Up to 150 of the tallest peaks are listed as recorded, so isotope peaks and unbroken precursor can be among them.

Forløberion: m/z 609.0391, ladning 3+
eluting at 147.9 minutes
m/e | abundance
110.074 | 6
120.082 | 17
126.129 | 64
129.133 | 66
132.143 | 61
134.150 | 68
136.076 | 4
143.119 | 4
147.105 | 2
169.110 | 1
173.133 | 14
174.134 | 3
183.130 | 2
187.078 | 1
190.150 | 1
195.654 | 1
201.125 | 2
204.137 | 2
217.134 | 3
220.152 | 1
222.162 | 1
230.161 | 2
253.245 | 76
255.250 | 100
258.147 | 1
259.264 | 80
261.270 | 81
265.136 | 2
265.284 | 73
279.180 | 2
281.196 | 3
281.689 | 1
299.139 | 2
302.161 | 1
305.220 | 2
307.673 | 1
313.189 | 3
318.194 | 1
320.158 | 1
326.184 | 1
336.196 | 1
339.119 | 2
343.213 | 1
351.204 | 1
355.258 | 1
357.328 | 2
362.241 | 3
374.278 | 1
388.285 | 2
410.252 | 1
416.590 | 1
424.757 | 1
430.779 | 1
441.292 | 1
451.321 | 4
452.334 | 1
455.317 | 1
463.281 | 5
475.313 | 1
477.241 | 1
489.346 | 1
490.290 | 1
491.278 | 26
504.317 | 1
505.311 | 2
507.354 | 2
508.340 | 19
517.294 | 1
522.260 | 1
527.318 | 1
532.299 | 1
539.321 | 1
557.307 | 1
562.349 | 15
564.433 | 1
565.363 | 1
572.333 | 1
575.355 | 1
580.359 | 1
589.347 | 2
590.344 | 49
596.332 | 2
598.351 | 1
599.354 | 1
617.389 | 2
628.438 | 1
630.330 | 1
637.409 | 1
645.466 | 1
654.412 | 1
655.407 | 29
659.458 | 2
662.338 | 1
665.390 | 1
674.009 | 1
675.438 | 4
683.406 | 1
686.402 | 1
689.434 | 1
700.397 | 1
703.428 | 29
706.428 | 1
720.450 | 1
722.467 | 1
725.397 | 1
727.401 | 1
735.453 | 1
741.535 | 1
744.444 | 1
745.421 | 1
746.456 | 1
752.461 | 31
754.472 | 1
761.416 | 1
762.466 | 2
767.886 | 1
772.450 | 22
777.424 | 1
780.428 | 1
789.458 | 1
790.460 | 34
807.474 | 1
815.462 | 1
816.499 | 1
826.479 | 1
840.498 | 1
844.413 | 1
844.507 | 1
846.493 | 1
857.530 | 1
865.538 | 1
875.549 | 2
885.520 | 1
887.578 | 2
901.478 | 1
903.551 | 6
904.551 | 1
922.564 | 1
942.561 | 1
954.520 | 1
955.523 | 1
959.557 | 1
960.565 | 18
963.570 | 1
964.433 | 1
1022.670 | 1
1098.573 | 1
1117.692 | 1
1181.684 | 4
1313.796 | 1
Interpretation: [+304.2071]-GEVISLGLPFGK[+304.2071] 99%
Modified residues: a TMTpro tag on the N-terminus and a TMTpro tag on K12; Formula: C73[13C]14H143N15[15N]4O22; Share of listed intensity explained: 51%; Bond coverage: 10 of 11; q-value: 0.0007; Residues the ladder does not order: G1-E2
Peak assignments:
m/z 120.082: imm F
m/z 126.129: reporter
m/z 129.133: reporter
m/z 132.143: reporter
m/z 134.150: reporter
m/z 451.321: y1
m/z 463.281: a2
m/z 491.278: b2
m/z 508.340: y2
m/z 562.349: a3
m/z 572.333: b3-H2O
m/z 590.344: b3
m/z 655.407: y3
m/z 675.438: a4
m/z 703.428: b4
m/z 752.461: y4
m/z 762.466: a5
m/z 772.450: b5-H2O
m/z 790.460: b5
m/z 865.538: y5
m/z 875.549: a6
m/z 903.551: b6
m/z 904.551: b6 M+1
m/z 922.564: y6
m/z 942.561: b7-H2O
m/z 960.565: b7

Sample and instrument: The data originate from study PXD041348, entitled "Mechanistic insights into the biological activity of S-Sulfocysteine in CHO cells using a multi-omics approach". The sample was taken from Cricetulus griseus. Experimental condition: run type: fraction series; strain: CHO-K1 GS; material: cells; extract: tryptic peptides, high pH reversed-phase fraction; fraction: fraction 4. Protease: trypsin. What were the spectra measured on? timsTOF Pro.